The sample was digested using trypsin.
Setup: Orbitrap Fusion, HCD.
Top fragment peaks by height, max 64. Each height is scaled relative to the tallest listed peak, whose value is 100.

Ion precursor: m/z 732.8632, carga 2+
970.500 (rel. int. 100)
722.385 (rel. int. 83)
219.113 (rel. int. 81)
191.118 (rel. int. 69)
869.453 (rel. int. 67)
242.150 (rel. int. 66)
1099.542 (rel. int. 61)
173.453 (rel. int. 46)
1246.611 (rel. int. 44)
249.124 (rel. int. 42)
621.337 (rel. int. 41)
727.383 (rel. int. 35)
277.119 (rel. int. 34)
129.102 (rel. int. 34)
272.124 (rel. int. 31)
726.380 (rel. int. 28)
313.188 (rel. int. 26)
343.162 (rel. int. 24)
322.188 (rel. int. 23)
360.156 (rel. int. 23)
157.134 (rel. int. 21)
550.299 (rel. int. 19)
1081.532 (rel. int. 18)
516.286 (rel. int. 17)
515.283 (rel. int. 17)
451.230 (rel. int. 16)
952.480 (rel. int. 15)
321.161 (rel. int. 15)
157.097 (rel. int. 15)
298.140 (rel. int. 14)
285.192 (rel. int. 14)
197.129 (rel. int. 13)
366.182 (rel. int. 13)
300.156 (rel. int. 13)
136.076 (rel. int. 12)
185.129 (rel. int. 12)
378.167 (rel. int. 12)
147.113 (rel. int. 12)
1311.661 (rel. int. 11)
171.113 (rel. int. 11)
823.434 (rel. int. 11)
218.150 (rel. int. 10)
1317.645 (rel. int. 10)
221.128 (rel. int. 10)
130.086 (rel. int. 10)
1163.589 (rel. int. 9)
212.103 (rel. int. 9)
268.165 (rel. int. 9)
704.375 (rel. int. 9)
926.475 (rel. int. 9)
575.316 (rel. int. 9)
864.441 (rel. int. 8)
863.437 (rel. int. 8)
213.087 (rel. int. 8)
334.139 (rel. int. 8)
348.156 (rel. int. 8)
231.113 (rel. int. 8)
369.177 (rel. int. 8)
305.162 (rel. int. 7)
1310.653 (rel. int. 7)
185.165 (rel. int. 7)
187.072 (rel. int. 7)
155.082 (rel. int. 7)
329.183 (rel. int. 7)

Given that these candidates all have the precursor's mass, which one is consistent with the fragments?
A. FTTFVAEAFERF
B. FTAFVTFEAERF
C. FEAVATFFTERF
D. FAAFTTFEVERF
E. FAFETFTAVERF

Chosen: E (FAFETFTAVERF). Looking at matched b and y ions, we get 4 for A, 4 for B, 5 for C, 6 for D and 12 for E.

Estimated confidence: 0.99
Ion assignments: 171.113 internal-AV; 191.118 a2; 219.113 b2; 221.128 internal-TF-CO; 231.113 internal-TF-H2O; 249.124 internal-TF; 277.119 internal-FE; 300.156 internal-AVE; 305.162 y2-NH3; 322.188 y2; 348.156 internal-AFE; 360.156 internal-FET-H2O; 366.182 b3; 378.167 internal-FET; 451.230 y3; 550.299 y4; 621.337 y5; 704.375 y6-H2O; 722.385 y6; 869.453 y7; 970.500 y8; 1081.532 y9-H2O; 1099.542 y9; 1246.611 y10; 1317.645 y11